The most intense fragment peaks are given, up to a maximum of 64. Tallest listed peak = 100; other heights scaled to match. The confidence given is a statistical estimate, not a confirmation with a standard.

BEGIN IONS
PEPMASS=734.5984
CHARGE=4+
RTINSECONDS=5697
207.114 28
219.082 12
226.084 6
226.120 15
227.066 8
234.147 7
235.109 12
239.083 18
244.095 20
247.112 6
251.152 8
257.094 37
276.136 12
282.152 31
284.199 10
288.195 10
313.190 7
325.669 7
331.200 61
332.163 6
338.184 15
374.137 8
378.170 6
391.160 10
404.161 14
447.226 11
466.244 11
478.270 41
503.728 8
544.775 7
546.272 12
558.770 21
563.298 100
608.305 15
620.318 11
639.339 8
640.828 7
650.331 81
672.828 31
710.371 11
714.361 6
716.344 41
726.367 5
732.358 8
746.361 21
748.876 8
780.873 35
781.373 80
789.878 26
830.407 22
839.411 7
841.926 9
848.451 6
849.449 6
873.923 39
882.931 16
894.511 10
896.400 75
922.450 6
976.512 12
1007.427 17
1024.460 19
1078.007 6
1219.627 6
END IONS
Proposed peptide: AIVM[Oxidation]AHAPDH[Carbamidomethyl]VEFSVSFQDMSPQYR
Assignment confidence: 0.75
Alternatives: AIVMAH[Oxidation]APDH[Carbamidomethyl]VEFSVSFQDMSPQYR, 0.10
The fragments leave the site open.
Peak identities for the first candidate: 338.184: y2; 466.244: y3; 563.298: y4; 282.152: y4++; 650.331: y5; 325.669: y5++; 781.373: y6; 896.400: y7; 1024.460: y8; 284.199: b3; 639.339: b6; 710.371: b7; 922.450: b9; 558.770: b10++; 608.305: b11++; 672.828: b12++; 746.361: b13++; 789.878: b14++; 839.411: b15++; 882.931: b16++; 1078.007: b19++; 546.272: y4-NH3; 1007.427: y8-NH3; 503.728: y8-H2O++; 780.873: b14-H2O++; 830.407: b15-H2O++; 873.923: b16-H2O++; 207.114: int(FS-CO); 219.082: int(M[Oxidation]A); 226.120: int(PQ); 235.109: int(FS); 244.095: int(QD); 247.112: int(VM[Oxidation]); 276.136: int(FQ)

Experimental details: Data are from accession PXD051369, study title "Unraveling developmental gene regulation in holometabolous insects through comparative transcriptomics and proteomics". The biological source of the sample is Bombyx mori. Recorded for this sample: material: whole animal; time: egg, freshly laid (white); stage: egg. The digestion used trypsin. The instrument in this experiment was Orbitrap Exploris 480; ions were fragmented by HCD.